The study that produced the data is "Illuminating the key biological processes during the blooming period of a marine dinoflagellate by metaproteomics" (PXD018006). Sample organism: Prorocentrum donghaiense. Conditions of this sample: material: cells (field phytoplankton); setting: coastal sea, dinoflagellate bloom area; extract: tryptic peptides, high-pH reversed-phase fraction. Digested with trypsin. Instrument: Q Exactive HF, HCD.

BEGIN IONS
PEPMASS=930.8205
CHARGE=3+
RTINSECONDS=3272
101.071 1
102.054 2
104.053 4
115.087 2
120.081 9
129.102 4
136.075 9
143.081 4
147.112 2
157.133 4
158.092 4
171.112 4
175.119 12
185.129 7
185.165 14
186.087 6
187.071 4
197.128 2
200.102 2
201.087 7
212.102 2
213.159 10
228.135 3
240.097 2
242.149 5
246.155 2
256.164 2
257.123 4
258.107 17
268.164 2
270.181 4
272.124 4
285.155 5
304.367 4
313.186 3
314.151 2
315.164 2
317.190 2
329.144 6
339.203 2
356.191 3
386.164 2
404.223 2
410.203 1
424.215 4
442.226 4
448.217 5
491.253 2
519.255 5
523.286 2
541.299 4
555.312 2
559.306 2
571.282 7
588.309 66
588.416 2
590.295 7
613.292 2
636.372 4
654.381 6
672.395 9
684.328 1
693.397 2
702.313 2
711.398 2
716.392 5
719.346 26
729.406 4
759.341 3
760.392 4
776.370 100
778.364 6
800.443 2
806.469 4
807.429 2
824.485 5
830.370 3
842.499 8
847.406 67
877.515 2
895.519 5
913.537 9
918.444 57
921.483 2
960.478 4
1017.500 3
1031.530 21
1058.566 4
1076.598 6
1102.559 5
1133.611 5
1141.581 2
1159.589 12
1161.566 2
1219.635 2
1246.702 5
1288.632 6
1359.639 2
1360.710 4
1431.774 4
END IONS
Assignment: LVGSTTLGLAYGLNAAEGALAAGMPSSAAR (99%)
Monoisotopic mass: 2789.4382 Da
Mass error: +0.5 ppm
Explained intensity: 85%
Backbone bonds with an ion: 25 of 29
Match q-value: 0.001
Residues the ladder does not order: L1-V2, S4-T6, N14-A15
Assigned peaks: [(175.119, "y1"), (246.155, "y2"), (317.190, "y3"), (404.223, "y4"), (491.253, "y5"), (588.309, "y6"), (719.346, "y7"), (776.370, "y8"), (847.406, "y9"), (424.215, "y9^2+"), (918.444, "y10"), (1031.530, "y11"), (1102.559, "y12"), (1159.589, "y13"), (1288.632, "y14"), (213.159, "b2"), (270.181, "b3"), (559.306, "b6"), (672.395, "b7"), (729.406, "b8"), (842.499, "b9"), (913.537, "b10"), (1076.598, "b11"), (1133.611, "b12"), (1246.702, "b13"), (1431.774, "b15"), (158.092, "y1-NH3"), (571.282, "y6-NH3"), (702.313, "y7-NH3"), (759.341, "y8-NH3"), (830.370, "y9-NH3"), (1141.581, "y13-H2O"), (339.203, "b4-H2O"), (541.299, "b6-H2O"), (654.381, "b7-H2O"), (711.398, "b8-H2O"), (824.485, "b9-H2O"), (895.519, "b10-H2O"), (185.165, "a2"), (115.087, "int(AA-CO)"), (143.081, "int(AA)"), (157.133, "int(LA-CO)"), (171.112, "int(LG)"), (185.129, "int(LA)"), (186.087, "int(NA)"), (187.071, "int(EG)"), (200.102, "int(AAG)"), (201.087, "int(AE)"), (228.135, "int(LN)"), (240.097, "int(AEG-H2O)"), (242.149, "int(GLA)"), (256.164, "int(ALA)"), (257.123, "int(NAA)"), (258.107, "int(AEG)"), (272.124, "int(AAE)"), (285.155, "int(GLN)"), (313.186, "int(GALA)"), (329.144, "int(AAEG)"), (356.191, "int(GLNA)"), (386.164, "int(NAAE)"), (448.217, "int(YGLN)"), (102.054, "immonium E"), (104.053, "immonium M"), (136.075, "immonium Y")]